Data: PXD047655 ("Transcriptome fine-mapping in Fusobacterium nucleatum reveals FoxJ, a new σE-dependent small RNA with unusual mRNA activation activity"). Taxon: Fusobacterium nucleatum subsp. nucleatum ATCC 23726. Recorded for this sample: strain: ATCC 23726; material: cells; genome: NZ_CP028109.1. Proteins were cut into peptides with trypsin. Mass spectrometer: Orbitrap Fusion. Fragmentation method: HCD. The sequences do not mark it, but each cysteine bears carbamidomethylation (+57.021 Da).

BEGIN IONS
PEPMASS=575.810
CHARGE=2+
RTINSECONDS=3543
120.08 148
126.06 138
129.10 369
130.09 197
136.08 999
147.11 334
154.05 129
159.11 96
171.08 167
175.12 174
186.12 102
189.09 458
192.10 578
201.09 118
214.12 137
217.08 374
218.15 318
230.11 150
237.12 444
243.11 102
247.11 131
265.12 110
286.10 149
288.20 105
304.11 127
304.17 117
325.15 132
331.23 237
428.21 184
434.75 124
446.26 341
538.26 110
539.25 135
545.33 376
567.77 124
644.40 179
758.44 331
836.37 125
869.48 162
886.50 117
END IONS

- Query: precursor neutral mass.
  First m/z − 1.00728, then × 2: 1149.605 Da.

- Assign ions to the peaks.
  - y1-H2O, 129.10
- y1-NH3, 130.09
- immonium Y, 136.08
- y1, 147.11
- int. NV-CO, 186.12
- int. NV, 214.12
- y2, 218.15
- int. TQ, 230.11
- a2, 237.12
- int. QN, 243.11
- b2-H2O, 247.11
- b2, 265.12
- y3, 331.23
- int. NVVD, 428.21
- y8-H2O²⁺, 434.75
- y4, 446.26
- y5, 545.33
- y6, 644.40
- y7, 758.44
- y8-NH3, 869.48
- y8, 886.50

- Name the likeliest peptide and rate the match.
  YTQNVVDIAK, almost certain, 99%

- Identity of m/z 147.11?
  The peak at m/z 147.11 is the ion y1, which here means the last residue (K), charge 1+.